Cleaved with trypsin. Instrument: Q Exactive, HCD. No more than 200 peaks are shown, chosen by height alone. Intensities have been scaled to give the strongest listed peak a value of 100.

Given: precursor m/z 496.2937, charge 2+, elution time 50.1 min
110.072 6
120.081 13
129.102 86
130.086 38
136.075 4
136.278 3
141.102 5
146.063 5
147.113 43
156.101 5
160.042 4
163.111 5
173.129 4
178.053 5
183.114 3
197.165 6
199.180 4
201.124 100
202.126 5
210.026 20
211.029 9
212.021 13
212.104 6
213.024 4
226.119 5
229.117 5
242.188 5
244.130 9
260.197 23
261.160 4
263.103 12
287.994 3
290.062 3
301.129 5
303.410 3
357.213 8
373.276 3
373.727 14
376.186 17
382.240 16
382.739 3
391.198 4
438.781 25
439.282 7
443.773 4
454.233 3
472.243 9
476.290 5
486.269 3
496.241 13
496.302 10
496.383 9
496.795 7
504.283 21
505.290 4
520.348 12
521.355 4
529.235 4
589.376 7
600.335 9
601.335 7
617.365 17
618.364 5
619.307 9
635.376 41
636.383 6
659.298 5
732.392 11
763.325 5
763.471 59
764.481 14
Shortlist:
- DIKDFLLK - low
- DIKDFLIK - low
Measured neutral mass: 990.573 Da
Annotated peaks for the leading candidate:
120.081 → imm. F
129.102 → y1-H2O
130.086 → y1-NH3
147.113 → y1
201.124 → a2
202.126 → a2 13C
229.117 → b2
242.188 → y2-H2O
244.130 → int. KD
260.197 → y2
261.160 → int. FL
263.103 → int. DF
357.213 → b3
373.727 → y6-NH3^2+
376.186 → int. DFL
382.240 → y6^2+
382.739 → y6^2+ 13C
391.198 → int. KDF
438.781 → y7^2+
439.282 → y7^2+ 13C
454.233 → b4-H2O
472.243 → b4
504.283 → int. IKDF
505.290 → int. IKDF 13C
520.348 → y4
521.355 → y4 13C
617.365 → y5-H2O
618.364 → y5-H2O 13C
619.307 → b5
635.376 → y5
636.383 → y5 13C
732.392 → b6
763.471 → y6
764.481 → y6 13C